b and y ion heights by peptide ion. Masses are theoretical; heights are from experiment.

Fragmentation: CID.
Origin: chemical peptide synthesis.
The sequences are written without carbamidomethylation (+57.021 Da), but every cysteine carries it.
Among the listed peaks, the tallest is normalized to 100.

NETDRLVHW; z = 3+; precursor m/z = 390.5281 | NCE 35
(205.097;4) "y1"
(221.116;1) "y3++"
(244.093;15) "b2"
(277.658;1) "y4++"
(308.638;1) "b5++"
(342.156;4) "y2"
(345.140;1) "b3"
(355.708;6) "y5++"
(365.180;86) "b6++"
(413.222;11) "y6++"
(414.714;1) "b7++"
(441.224;5) "y3"
(460.167;1) "b4"
(463.746;100) "y7++"
(483.244;7) "b8++"
(528.267;23) "y8++"
(554.309;2) "y4"
(616.269;1) "b5"
(729.353;1) "b6"
(828.421;1) "b7"

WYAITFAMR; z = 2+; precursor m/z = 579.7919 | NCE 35
(175.119;5) "y1"
(306.159;8) "y2"
(313.160;1) "y5++"
(350.150;27) "b2"
(369.702;12) "y6++"
(377.197;9) "y3"
(405.221;3) "y7++"
(421.187;23) "b3"
(486.752;2) "y8++"
(524.265;22) "y4"
(534.271;24) "b4"
(625.313;44) "y5"
(635.319;4) "b5"
(738.397;44) "y6"
(782.387;3) "b6"
(809.434;100) "y7"
(853.424;3) "b7"
(972.497;5) "y8"
(984.465;7) "b8"

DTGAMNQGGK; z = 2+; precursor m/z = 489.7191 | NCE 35
(147.113;5) "y1"
(204.134;4) "y2"
(217.082;35) "b2"
(261.156;13) "y3"
(274.103;25) "b3"
(345.140;34) "b4"
(353.171;7) "y7++"
(381.682;50) "y8++"
(432.206;27) "y9++"
(476.181;48) "b5"
(503.257;54) "y5"
(590.224;10) "b6"
(634.298;89) "y6"
(705.335;10) "y7"
(718.282;13) "b7"
(762.356;100) "y8"
(775.304;1) "b8"
(832.325;8) "b9"

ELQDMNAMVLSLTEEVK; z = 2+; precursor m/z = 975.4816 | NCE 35
(371.193;2) "b3"
(375.224;5) "y3"
(486.219;33) "b4"
(504.266;10) "y4"
(509.295;1) "y9++"
(605.314;27) "y5"
(610.334;1) "y11++"
(617.260;5) "b5"
(718.398;22) "y6"
(731.303;4) "b6"
(732.875;1) "y13++"
(790.389;1) "y14++"
(802.340;12) "b7"
(805.430;96) "y7"
(854.418;17) "y15++"
(918.514;100) "y8"
(933.380;13) "b8"
(1017.583;61) "y9"
(1032.449;22) "b9"
(1145.533;28) "b10"
(1148.623;63) "y10"
(1219.660;36) "y11"
(1232.565;6) "b11"
(1333.703;44) "y12"
(1345.649;7) "b12"
(1446.697;7) "b13"
(1464.744;11) "y13"
(1575.739;3) "b14"
(1579.771;14) "y14"
(1704.782;4) "b15"
(1707.829;2) "y15"
(1803.850;11) "b16"
(1820.913;1) "y16"

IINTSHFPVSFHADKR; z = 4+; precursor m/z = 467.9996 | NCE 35
(152.111;1) "y2++"
(175.119;1) "y1"
(209.450;1) "y5+++"
(227.175;5) "b2"
(245.143;1) "y4++"
(258.473;1) "y6+++"
(287.484;1) "y7+++"
(303.214;3) "y2"
(313.672;1) "y5++"
(320.507;1) "y8+++"
(333.682;1) "b6++"
(341.218;1) "b3"
(352.858;1) "y9+++"
(387.206;1) "y6++"
(401.880;1) "y10+++"
(407.216;1) "b7++"
(418.241;1) "y3"
(442.266;1) "b4"
(447.567;1) "y11+++"
(455.743;1) "b8++"
(476.577;1) "y12+++"
(480.257;1) "y8++"
(484.586;1) "b13+++"
(489.278;1) "y4"
(505.277;1) "b9++"
(510.260;4) "y13+++"
(522.928;1) "b14+++"
(528.783;5) "y9++"
(529.298;5) "b5"
(548.793;100) "b10++"
(565.626;1) "b15+++"
(585.969;19) "y15+++"
(602.317;1) "y10++"
(622.327;1) "b11++"
(626.337;1) "y5"
(666.357;1) "b6"
(670.847;5) "y11++"
(714.363;1) "y12++"
(726.375;1) "b13++"
(764.886;1) "y13++"
(773.405;1) "y6"
(783.889;1) "b14++"
(813.425;1) "b7"
(860.437;1) "y7"
(959.506;1) "y8"
(1009.547;1) "b9"
(1056.558;1) "y9"

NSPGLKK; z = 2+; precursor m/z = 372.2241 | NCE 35
(147.113;4) "y1"
(202.082;29) "b2"
(223.160;1) "y4++"
(271.687;9) "y5++"
(275.208;1) "y2"
(299.135;1) "b3"
(299.171;1) "b6++"
(315.203;16) "y6++"
(388.292;1) "y3"
(445.313;3) "y4"
(469.241;2) "b5"
(542.366;100) "y5"
(597.336;2) "b6"
(629.398;5) "y6"

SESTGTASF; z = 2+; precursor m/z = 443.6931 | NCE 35
(166.086;100) "y1"
(217.082;10) "b2"
(253.118;32) "y2"
(304.114;12) "b3"
(324.155;79) "y3"
(405.162;16) "b4"
(425.203;48) "y4"
(462.183;7) "b5"
(482.225;16) "y5"
(563.231;81) "b6"
(583.272;26) "y6"
(634.268;18) "b7"
(670.304;6) "y7"
(721.300;78) "b8"
(799.347;1) "y8"

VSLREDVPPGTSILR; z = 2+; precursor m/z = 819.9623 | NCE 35
(288.203;1) "y2"
(300.192;1) "b3"
(372.224;1) "y7++"
(400.219;1) "b7++"
(401.287;1) "y3"
(420.751;2) "y8++"
(456.293;5) "b4"
(470.285;1) "y9++"
(488.319;2) "y4"
(497.272;1) "b9++"
(576.306;1) "b11++"
(585.336;4) "b5"
(589.367;1) "y5"
(592.320;1) "y11++"
(619.822;1) "b12++"
(646.388;2) "y6"
(670.370;2) "y12++"
(676.364;1) "b13++"
(700.362;100) "b6"
(726.912;3) "y13++"
(743.441;4) "y7"
(770.428;3) "y14++"
(799.431;37) "b7"
(840.494;52) "y8"
(896.484;3) "b8"
(939.562;84) "y9"
(993.536;1) "b9"
(1050.558;2) "b10"
(1054.589;7) "y10"
(1151.605;1) "b11"
(1183.632;8) "y11"
(1238.638;2) "b12"
(1339.733;1) "y12"
(1351.722;2) "b13"
(1452.817;1) "y13"
(1464.806;6) "b14"

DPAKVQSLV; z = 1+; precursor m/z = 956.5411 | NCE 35
(284.124;1) "b3"
(318.202;1) "y3"
(412.219;5) "b4"
(446.261;1) "y4"
(511.287;11) "b5"
(545.329;1) "y5"
(639.346;11) "b6"
(673.424;8) "y6"
(726.378;13) "b7"
(744.461;8) "y7"
(839.462;84) "b8"
(841.514;100) "y8"

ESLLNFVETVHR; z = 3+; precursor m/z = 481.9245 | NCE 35
(156.593;1) "y2++"
(175.119;1) "y1"
(206.127;1) "y3++"
(217.082;1) "b2"
(256.651;1) "y4++"
(312.178;6) "y2"
(321.172;3) "y5++"
(330.166;1) "b3"
(370.706;11) "y6++"
(411.246;1) "y3"
(501.262;100) "y8++"
(512.294;1) "y4"
(557.293;1) "b5"
(557.804;21) "y9++"
(614.346;4) "y10++"
(635.327;1) "b11++"
(641.337;1) "y5"
(657.862;1) "y11++"
(704.361;1) "b6"
(740.405;1) "y6"
(803.430;1) "b7"
(887.473;1) "y7"
(932.472;1) "b8"
(1033.520;1) "b9"
(1114.600;1) "y9"